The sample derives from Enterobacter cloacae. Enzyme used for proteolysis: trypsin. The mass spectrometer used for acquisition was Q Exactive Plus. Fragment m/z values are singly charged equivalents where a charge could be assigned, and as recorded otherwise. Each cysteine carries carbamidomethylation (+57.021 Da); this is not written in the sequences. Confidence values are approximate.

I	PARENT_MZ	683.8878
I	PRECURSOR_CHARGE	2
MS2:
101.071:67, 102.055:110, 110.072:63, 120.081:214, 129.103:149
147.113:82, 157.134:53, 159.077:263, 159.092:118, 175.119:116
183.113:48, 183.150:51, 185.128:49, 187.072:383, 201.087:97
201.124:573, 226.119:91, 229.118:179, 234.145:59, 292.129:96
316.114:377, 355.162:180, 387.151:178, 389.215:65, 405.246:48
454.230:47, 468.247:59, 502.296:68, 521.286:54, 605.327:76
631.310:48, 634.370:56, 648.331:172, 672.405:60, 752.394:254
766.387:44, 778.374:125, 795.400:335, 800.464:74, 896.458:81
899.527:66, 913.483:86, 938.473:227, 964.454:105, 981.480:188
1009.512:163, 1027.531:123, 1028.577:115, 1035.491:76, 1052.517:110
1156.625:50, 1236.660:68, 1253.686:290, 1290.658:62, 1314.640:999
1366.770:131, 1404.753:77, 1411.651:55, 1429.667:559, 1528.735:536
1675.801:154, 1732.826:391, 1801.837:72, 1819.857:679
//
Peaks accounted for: 147.113: y1 | 389.215: y3 | 502.296: y4 | 672.405: y6 | 800.464: y7 | 899.527: y8 | 1028.577: y9 | 1156.625: y10 | 1253.686: y11 | 468.247: b4 | 129.103: y1-H2O | 1236.660: y11-NH3 | 183.150: a2 | 1366.770: prec | 101.071: Q immonium | 102.055: E immonium
Interpretation: LPQEVQAVLNQK
Chance of being right: 0.90
Alternatives: -
Modified residues: none
Molecular formula: C60H103N17O19
Calculated monoisotopic mass: 1365.7616 Da
Matched intensity: 14%
Backbone bonds with an ion: 9 of 11